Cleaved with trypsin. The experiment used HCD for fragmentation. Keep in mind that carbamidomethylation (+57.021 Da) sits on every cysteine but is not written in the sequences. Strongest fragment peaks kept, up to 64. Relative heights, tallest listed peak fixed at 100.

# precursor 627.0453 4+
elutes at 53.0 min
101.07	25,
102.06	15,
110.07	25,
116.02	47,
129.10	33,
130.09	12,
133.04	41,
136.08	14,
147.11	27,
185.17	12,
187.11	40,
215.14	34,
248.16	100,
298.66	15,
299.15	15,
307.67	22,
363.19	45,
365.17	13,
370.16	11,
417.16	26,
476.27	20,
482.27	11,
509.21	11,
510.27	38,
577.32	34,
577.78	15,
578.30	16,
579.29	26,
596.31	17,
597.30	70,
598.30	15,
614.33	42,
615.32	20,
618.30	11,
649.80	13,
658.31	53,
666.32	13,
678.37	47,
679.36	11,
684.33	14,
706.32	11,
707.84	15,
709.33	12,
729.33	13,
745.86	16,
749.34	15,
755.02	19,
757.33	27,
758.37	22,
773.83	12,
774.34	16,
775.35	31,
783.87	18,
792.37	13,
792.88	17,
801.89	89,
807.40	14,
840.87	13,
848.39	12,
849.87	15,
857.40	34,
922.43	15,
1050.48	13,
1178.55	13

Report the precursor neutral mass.
First m/z − 1.00728, then × 4: 2504.152 Da.

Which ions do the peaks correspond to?
101.07 (imm(Q)); 102.06 (a1); 110.07 (imm(H)); 129.10 (y1-H2O); 130.09 (y1-NH3); 133.04 (imm(C(cam))); 147.11 (y1); 215.14 (a2); 248.16 (y2); 299.15 (b5-H2O(2+)); 363.19 (y3); 476.27 (y4); 509.21 (HQQD internal); 510.27 (b4-H2O); 577.32 (y5); 597.30 (b5-H2O); 649.80 (y11-NH3(2+)); 658.31 (y11(2+)); 678.37 (y6); 707.84 (y12(2+)); 755.02 (y19(3+)); 757.33 (b6-H2O); 758.37 (y13(2+)); 775.35 (b6); 792.37 (b13(2+)); 792.88 (y14-H2O(2+)); 801.89 (y14(2+)); 807.40 (y7); 840.87 (b14-H2O(2+)); 849.87 (b14(2+)); 857.40 (y15-NH3(2+)); 922.43 (y8); 1050.48 (y9); 1178.55 (y10)

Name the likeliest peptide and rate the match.
* EIRESCQSTVHQQDETTIDTK [very strong]

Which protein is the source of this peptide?
RB1-inducible coiled-coil protein 1 (RB1CC1, Q8TDY2), residues 277 to 297.

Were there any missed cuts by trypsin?
The peptide has 1, after R3.